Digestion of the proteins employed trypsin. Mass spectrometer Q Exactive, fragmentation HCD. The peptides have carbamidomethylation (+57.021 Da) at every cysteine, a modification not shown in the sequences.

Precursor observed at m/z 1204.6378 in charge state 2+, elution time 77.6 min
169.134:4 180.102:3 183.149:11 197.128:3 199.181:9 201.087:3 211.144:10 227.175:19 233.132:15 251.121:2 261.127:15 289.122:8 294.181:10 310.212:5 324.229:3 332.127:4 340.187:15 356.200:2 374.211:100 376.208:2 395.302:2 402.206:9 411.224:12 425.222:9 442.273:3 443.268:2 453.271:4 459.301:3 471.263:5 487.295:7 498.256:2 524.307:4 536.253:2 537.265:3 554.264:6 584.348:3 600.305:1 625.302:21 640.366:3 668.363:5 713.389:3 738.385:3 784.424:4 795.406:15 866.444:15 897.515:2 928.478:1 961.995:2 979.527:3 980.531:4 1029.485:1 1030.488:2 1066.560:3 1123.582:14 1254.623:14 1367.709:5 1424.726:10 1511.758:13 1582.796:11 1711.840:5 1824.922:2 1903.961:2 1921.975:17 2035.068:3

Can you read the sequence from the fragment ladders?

The precursor ion at m/z 1204.6378 carries charge 2+, so its neutral mass is 2407.261 Da.

y series, C-terminal residue first, counted from water plus a proton (19.018):
y2 294.181: +275.163 = a gap that may be F + K (this step gives no order)
y3 425.222: +131.041 = M
y4 554.264: +129.042 = E
y5 625.302: +71.038 = A
y6 738.385: +113.083 = L/I
y7 795.406: +57.021 = G
y8 866.444: +71.038 = A
y9 979.527: +113.083 = L/I
y10 1066.560: +87.033 = S
y11 1123.582: +57.022 = G
y12 1254.623: +131.041 = M
y13 1367.709: +113.086 = L/I
y14 1424.726: +57.017 = G
y15 1511.758: +87.032 = S
y16 1582.796: +71.038 = A
y17 1711.840: +129.044 = E
y18 1824.922: +113.082 = L/I
y19 1921.975: +97.053 = P
y20 2035.068: +113.093 = L/I
End of the y ladder to MH+: 373.20 = a gap that this step does not resolve

b ions in order from the N-terminus, measured from a proton (1.007):
b2 227.175: +226.168 = a mass that would fit L/I + L/I
b3 374.211: +147.036 = M(+15.99)
b4 487.295: +113.084 = L/I
b5 584.348: +97.053 = P
b(n) 897.515: +313.167 = a gap that this step does not resolve

The steps fix [226.168 Da]M[Oxidation]LPLEASGLMGSLAGLAEM[275.163 Da], where a mass stands for residues that they leave open. L stands for leucine or isoleucine, which have the same mass.

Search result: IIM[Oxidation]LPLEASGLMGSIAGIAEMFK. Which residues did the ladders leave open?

The gap of 226.168 is II, calculated 226.168.
The gap of 275.163 is FK, calculated 275.163.
Calculated mass 2407.256 Da; observed 2407.261 Da.

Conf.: confident, 99%
What each peak is: y(2) at 294.181, y(3) at 425.222, y(4) at 554.264, y(5) at 625.302, y(6) at 738.385, y(7) at 795.406, y(8) at 866.444, y(9) at 979.527, y(10) at 1066.560, y(11) at 1123.582, y(12) at 1254.623, y(13) at 1367.709, y(14) at 1424.726, y(15) at 1511.758, y(16) at 1582.796, y(17) at 1711.840, y(18) at 1824.922, y(19) at 1921.975, y(20) at 2035.068, b(2) at 227.175, b(3) at 374.211, b(4) at 487.295, b(5) at 584.348, b(8) at 897.515, y(4)-18 at 536.253, y(19)-18 at 1903.961, b(3)-64 at 310.212, b(3)-18 at 356.200, a(2) at 199.181, a(4) at 459.301, int(LP-28) at 183.149, int(EA) at 201.087, int(LP) at 211.144, int(IM[Oxidation]-28) at 233.132, int(IM[Oxidation]) at 261.127, int(LPL) at 324.229, int(AEM) at 332.127, int(PLE) at 340.187, int(PLEA) at 411.224, int(LPLE) at 453.271, int(IM[Oxidation]LP) at 471.263, int(PLEAS) at 498.256